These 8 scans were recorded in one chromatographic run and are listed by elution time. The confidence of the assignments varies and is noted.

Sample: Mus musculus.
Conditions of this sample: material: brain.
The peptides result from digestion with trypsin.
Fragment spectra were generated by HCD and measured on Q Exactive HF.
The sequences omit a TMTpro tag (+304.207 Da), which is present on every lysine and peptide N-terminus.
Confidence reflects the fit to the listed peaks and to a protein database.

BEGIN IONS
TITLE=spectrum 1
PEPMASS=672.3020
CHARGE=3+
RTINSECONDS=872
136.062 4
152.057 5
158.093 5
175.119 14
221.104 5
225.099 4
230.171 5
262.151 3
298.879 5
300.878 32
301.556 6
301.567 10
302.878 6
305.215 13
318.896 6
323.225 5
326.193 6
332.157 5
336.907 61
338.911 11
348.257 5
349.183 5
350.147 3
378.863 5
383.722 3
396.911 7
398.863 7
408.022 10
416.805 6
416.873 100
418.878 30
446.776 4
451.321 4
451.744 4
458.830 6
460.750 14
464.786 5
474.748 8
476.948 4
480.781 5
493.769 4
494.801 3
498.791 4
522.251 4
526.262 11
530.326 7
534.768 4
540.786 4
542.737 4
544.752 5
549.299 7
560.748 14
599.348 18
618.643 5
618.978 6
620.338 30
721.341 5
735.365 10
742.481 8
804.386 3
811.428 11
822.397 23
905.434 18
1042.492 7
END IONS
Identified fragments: 175.12: y1 +R | 262.15: y2 +S | 349.18: y3 +S | 549.30: y5 +SI | 620.34: y6 +A | 735.37: y7 +D | 822.40: y8 +S | 530.33: b2 +PQ | 158.09: y1-NH3 | 332.16: y3-NH3 | 804.39: y8-H2O | 905.43: y9-CH4SO | 1042.49: y10-CH4SO | 599.35: b3-H3PO4 | 811.43: b5-H3PO4 | 474.75: b6-H3PO4++ | 350.15: internal PDH | 305.22: cleaved tag
Ranked matches:
- PQS[+79.9663]PDHM[+15.9949]SDASISSR (99%)
Calculated monoisotopic mass: 2013.8788 Da
Precursor error: +2.7 ppm
Share of listed intensity explained: 29%
Source protein: Capping protein inhibiting regulator of actin like (Cracdl, E9Q3M9)

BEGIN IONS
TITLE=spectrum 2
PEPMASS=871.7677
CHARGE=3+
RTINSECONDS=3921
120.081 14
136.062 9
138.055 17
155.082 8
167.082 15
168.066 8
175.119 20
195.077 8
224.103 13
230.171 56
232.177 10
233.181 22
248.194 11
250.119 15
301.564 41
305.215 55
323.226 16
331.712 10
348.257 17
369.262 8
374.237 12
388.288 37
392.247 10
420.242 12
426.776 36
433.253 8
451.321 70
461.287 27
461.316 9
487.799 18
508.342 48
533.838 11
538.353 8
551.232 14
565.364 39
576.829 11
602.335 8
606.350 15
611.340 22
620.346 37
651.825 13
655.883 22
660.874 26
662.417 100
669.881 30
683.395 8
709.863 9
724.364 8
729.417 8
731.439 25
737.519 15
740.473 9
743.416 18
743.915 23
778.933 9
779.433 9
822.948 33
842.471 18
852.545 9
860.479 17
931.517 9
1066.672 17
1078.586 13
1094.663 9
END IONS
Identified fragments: 451.32: y1 +K | 508.34: y2 +G | 565.36: y3 +G | 662.42: y4 +P | 331.71: y4++ | 737.52: b1 +K | 369.26: b1++ | 852.55: b2 +D | 426.78: b2++ | 731.44: y5-H3PO4 | 860.48: y6-H3PO4 | 931.52: y7-H3PO4 | 1078.59: y8-H3PO4 | 461.29: b3-H3PO4++ | 576.83: b6-H3PO4++ | 620.35: b7-H3PO4++ | 669.88: b8-H3PO4++ | 709.86: b8-H2O++ | 743.42: b9-H3PO4++ | 778.93: b10-H3PO4++ | 155.08: internal PG | 120.08: Imm-F | 305.22: cleaved tag | 743.92: b9-H3PO4++ isotope | 779.43: b10-H3PO4++ isotope
Ranked matches:
- KDS[+79.9663]GSSSVFAES[+79.9663]PGGK at M+1 (65%)
- KDSGSS[+79.9663]SVFAES[+79.9663]PGGK at M+1 (15%)
- KDSGS[+79.9663]SSVFAES[+79.9663]PGGK at M+1 (5%)
Source protein: SRC kinase signaling inhibitor 1 (Srcin1, Q9QWI6)

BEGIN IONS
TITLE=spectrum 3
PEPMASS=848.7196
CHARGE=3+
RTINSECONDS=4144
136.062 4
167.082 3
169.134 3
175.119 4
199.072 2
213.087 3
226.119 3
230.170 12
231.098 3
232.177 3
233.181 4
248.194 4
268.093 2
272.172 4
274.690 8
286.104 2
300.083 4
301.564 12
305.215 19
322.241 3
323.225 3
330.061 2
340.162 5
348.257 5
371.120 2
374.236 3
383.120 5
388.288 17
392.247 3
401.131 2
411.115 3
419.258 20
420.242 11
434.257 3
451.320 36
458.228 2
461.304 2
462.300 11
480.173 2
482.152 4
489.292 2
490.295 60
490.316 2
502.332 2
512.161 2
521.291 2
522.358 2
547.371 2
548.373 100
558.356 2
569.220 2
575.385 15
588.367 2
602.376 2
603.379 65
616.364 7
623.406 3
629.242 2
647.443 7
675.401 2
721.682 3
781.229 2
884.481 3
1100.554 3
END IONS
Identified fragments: 451.32: y1 +K | 548.37: y2 +P | 274.69: y2++ | 647.44: y3 +V | 419.26: b1 +N | 490.30: b2 +A | 603.38: b3 +I | 884.48: b6-H3PO4 | 1100.55: b8-H3PO4 | 462.30: a2 | 575.39: a3 | 213.09: internal TE-H2O | 231.10: internal TE | 305.22: cleaved tag
Ranked matches:
- NAIPS[+79.9663]DSEADS[+79.9663]DTEVPK at M+1 (30%)
- NAIPS[+79.9663]DSEADSDT[+79.9663]EVPK at M+1 (25%)
- NAIPSDS[+79.9663]EADS[+79.9663]DTEVPK at M+1 (10%)
- NAIPSDS[+79.9663]EADSDT[+79.9663]EVPK at M+1 (10%)

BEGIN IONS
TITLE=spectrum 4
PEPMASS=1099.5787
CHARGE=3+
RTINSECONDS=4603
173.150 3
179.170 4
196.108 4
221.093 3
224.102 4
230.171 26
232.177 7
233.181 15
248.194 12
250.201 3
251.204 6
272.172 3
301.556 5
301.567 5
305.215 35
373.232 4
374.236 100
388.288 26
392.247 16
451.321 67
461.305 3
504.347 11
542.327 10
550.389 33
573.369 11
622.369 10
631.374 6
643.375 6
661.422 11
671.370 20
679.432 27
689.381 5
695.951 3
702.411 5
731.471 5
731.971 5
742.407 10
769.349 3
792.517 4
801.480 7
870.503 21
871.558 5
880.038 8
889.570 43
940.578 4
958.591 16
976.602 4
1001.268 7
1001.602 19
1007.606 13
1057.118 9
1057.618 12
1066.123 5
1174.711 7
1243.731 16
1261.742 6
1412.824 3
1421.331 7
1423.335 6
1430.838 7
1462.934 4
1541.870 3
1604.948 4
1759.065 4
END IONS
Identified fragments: 461.31: b1 +R | 661.42: b3 +VT | 871.56: b5 +PL | 1243.73: b8 +PFQ | 622.37: b8++
Ranked matches:
- RVTPLPFQPQASSHET[+79.9663]LNVVEEK at M+2 (10%)
- RVTPLPFQPQAS[+79.9663]SHETLN[+0.9840]VVEEK at M+1 (10%)
- RVTPLPFQPQ[+0.9840]AS[+79.9663]SHETLNVVEEK at M+1 (10%)

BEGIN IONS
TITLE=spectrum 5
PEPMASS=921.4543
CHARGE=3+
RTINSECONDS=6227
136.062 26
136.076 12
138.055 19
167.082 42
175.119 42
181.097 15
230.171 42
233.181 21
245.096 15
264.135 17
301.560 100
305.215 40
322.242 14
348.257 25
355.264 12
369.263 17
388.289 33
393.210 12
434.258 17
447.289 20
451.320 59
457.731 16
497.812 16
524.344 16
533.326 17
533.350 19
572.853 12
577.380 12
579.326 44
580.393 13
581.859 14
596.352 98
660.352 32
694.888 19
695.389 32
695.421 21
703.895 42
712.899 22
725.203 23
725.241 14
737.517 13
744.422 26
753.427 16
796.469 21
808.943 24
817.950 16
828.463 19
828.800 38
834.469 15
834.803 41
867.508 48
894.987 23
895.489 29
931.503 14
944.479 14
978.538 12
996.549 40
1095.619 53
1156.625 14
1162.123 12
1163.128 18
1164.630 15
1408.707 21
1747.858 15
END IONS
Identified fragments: nothing assigned
Ranked matches: not identified

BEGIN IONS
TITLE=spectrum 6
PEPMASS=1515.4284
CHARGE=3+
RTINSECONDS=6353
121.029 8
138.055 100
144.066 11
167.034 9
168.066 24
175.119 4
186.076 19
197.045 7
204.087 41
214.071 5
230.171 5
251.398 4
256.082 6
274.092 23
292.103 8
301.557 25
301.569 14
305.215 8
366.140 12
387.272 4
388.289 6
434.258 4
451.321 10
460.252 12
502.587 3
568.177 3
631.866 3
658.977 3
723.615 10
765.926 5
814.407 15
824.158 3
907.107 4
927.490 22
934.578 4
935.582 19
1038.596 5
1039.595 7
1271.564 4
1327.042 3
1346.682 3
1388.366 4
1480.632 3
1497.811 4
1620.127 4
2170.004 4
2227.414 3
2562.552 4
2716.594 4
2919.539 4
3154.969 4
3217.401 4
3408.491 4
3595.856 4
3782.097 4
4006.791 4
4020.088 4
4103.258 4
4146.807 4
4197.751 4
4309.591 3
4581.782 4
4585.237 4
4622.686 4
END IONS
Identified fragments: 175.12: y1 +R | 460.25: y4 +PTS | 814.41: y7 +PQE | 927.49: y8 +L | 434.26: b1 +E | 631.87: b6++ | 935.58: b3-H2O | 765.93: b9-H3PO4++ | 305.22: cleaved tag
Ranked matches:
- EKSPPDQS[+79.9663]AVPN[+0.9840]T[+79.9663]PPSTPVKLEEDLPQEPTSR (15%)
- EKS[+79.9663]PPDQSAVPNTPPST[+79.9663]PVKLEEDLPQEPTSR at M+1 (10%)
- EKS[+79.9663]PPDQSAVPNT[+79.9663]PPSTPVKLEEDLPQEPTSR at M+1 (10%)
- EKSPPDQS[+79.9663]AVPNTPPST[+79.9663]PVKLEEDLPQEPTSR at M+1 (5%)

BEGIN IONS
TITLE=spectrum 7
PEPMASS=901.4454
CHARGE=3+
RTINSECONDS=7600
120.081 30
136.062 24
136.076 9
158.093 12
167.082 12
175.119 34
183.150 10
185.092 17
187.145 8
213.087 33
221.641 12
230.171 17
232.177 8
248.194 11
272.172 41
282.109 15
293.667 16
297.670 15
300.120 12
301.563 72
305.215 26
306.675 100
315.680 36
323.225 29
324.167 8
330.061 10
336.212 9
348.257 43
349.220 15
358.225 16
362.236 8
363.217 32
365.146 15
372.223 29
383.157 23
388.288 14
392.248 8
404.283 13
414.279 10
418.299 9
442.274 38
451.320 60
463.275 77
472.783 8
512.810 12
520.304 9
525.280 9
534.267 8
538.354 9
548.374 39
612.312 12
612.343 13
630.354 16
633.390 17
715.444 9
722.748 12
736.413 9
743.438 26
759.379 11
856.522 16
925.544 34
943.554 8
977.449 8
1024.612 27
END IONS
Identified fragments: 175.12: y1 +R | 272.17: y2 +P | 442.27: b1 +H | 221.64: b1++ | 630.35: b3 +ST | 315.68: b3++ | 743.44: b4 +L | 372.22: b4++ | 856.52: b5 +L | 943.55: b6 +S | 158.09: y1-NH3 | 525.28: y5-H3PO4 | 612.31: y6-H3PO4 | 759.38: y7-H3PO4 | 977.45: y9-H3PO4 | 612.34: b3-H2O | 306.68: b3-H2O++ | 363.22: b4-H2O++ | 925.54: b6-H2O | 463.28: b6-H2O++ | 1024.61: b7-H2O | 512.81: b7-H2O++ | 414.28: a1 | 715.44: a4 | 167.08: internal SP-H2O | 185.09: internal SP | 213.09: internal PD | 282.11: internal PDS-H2O | 300.12: internal PDS | 120.08: Imm-F | 305.22: cleaved tag
Ranked matches:
- HSTLLSVPDSTLASMFSPSS[+79.9663]PR at M+1 (60%)
- HSTLLSVPDSTLASMFS[+79.9663]PSSPR at M+1 (10%)
- HSTLLSVPDSTLASMFSPS[+79.9663]SPR at M+1 (5%)

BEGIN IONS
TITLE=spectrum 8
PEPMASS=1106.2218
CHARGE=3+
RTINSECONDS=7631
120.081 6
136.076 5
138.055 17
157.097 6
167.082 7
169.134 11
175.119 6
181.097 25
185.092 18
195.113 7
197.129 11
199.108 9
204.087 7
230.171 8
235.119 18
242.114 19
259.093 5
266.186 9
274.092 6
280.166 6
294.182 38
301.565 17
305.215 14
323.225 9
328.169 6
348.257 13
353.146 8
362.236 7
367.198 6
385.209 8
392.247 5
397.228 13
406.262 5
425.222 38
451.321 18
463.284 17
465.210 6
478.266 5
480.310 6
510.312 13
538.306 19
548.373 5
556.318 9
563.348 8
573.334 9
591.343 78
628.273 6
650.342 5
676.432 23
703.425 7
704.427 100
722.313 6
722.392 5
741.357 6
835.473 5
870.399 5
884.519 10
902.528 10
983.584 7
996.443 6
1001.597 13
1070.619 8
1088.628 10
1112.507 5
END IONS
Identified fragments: 362.24: b1 +G | 463.28: b2 +T | 591.34: b3 +Q | 704.43: b4 +L | 902.53: b6 +PT | 1001.60: b7 +V | 1088.63: b8 +S | 185.09: y2-H3PO4 | 242.11: y3-H3PO4 | 573.33: b3-H2O | 884.52: b6-H2O | 983.58: b7-H2O | 1070.62: b8-H2O | 563.35: a3 | 676.43: a4 | 294.18: internal PPV | 328.17: internal PVM | 385.21: internal PTVS | 425.22: internal PPVM | 465.21: internal PHTE | 478.27: internal PSPPV | 538.31: internal PPVMI | 628.27: internal PHTEY | 741.36: internal PHTEYI | 136.08: Imm-Y | 305.22: cleaved tag
Ranked matches:
- GTQLPTVSPSPPVMIPTVPHTEYIEGS[+79.9663]P at M+1 (45%)
- GTQLPTVSPS[+79.9663]PPVMIPTVPHTEYIEGSP at M+1 (30%)